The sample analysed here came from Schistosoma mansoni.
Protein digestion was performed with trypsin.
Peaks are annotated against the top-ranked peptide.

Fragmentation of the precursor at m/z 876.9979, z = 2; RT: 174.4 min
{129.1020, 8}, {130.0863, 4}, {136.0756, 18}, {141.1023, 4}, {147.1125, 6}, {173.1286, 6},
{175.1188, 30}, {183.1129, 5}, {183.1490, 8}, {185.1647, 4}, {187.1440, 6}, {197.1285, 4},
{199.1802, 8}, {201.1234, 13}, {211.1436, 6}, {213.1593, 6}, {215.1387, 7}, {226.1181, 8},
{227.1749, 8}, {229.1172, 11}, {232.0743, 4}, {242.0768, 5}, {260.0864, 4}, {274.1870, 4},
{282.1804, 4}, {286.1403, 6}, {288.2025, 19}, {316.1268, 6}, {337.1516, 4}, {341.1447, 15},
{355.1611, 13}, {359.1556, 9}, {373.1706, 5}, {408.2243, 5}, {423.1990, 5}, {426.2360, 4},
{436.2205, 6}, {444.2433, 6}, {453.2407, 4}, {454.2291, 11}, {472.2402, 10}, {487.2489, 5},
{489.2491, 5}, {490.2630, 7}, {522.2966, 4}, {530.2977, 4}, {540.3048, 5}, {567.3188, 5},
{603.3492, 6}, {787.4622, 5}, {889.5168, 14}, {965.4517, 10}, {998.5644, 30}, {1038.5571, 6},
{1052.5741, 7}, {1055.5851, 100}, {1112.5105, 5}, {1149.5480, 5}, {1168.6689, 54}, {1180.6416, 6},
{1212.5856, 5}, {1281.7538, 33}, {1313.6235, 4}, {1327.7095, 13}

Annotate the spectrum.
y1 = 175.1188, y4 = 490.2630, y5 = 603.3492, y7 = 787.4622, y9 = 998.5644, y10 = 1055.5851, y11 = 1168.6689, y12 = 1281.7538, b2 = 229.1172, b3 = 286.1403, b4 = 373.1706, b5 = 472.2402, y10-17 = 1038.5571, b4-18 = 355.1611, b5-18 = 454.2291, b6-18 = 567.3188, a2 = 201.1234, a5 = 444.2433, int. VL-28 = 185.1647, int. LL-28 = 199.1802, int. VL = 213.1593, int. LL = 227.1749, int. DGS-18 = 242.0768, int. DGS = 260.0864, int. DGSV = 359.1556

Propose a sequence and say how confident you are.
{"LDGSVLLGPNAILSLDR": "98%"}

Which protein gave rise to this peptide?
L-2-hydroxyglutarate dehydrogenase, mitochondrial (G4LWL6), residues 298 to 314.

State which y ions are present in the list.
y1, y4, y5, y7, y9, y10, y11 and y12.

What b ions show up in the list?
b2, b3, b4 and b5.

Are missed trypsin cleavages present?
No site was missed.